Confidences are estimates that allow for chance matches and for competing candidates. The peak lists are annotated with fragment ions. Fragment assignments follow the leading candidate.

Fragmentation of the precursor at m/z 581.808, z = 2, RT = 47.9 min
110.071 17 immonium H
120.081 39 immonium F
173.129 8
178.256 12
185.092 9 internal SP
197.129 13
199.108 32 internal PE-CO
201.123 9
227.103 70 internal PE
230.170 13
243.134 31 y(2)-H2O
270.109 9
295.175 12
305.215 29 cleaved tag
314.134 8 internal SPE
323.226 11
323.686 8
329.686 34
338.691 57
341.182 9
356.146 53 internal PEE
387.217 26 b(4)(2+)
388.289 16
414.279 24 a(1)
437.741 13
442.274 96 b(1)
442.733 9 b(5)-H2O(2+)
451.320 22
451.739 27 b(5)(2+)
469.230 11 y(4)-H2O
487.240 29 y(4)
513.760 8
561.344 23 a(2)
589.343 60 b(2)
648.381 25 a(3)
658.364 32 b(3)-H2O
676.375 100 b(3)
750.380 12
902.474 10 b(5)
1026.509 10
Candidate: [+304.2071]-HFSPEEL (95%)
Monoisotopic mass: 1161.5991 Da | Intensity explained: 73% | Cleavages seen: 5 of 6 | Protein match: Alpha-crystallin B chain (Cryab, P23927) | Protein positions: 83-89 | Protein's organism: Mus musculus | Precursor neutral mass: 1161.601 Da | Specificity: one end was not made by the enzyme | Stretches of unproven order: E6-L7

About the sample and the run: In terms of species, the sample is from Mus musculus. Heart tissue was minced, homogenized and lysed in 9 M urea, 50 mM Tris pH 8 with phosphatase and protease inhibitors. LC-MS/MS was run on an Orbitrap Fusion Lumos. Conditions of this sample: material: heart. Protease used: trypsin. Instrument: Orbitrap Fusion Lumos, HCD.